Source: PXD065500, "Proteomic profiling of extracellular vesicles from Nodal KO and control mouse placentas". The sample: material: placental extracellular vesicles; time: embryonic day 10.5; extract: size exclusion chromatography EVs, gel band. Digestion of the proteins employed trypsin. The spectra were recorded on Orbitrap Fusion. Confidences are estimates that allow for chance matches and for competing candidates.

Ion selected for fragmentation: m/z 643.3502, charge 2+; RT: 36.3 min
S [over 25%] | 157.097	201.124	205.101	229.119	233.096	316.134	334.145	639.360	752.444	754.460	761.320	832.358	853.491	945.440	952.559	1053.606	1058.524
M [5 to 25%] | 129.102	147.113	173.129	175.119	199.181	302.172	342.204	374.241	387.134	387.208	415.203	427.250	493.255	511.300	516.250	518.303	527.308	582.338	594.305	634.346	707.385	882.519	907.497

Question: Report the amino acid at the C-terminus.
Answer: That is lysine (K).

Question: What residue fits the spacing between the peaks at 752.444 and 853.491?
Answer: The interval measures 101.047 and matches threonine (T), residue mass 101.048.

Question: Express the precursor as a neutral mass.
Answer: Take the m/z, subtract 1.00728, multiply what remains by 2, and you get 1284.686 Da.

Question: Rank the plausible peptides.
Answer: TMTVTLGAHNIK, probability 99%

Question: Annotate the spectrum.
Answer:
129.102  y1-H2O
147.113  y1
173.129  TV-CO internal
201.124  TV internal
205.101  a2
233.096  b2
302.172  TVT internal
316.134  b3-H2O
334.145  b3
374.241  y3
415.203  b4-H2O
427.250  y8^2
511.300  y4
516.250  b5-H2O
518.303  y10-H2O^2
527.308  y10^2
582.338  y5
634.346  parent-H2O^2
639.360  y6
752.444  y7
853.491  y8
952.559  y9
1053.606  y10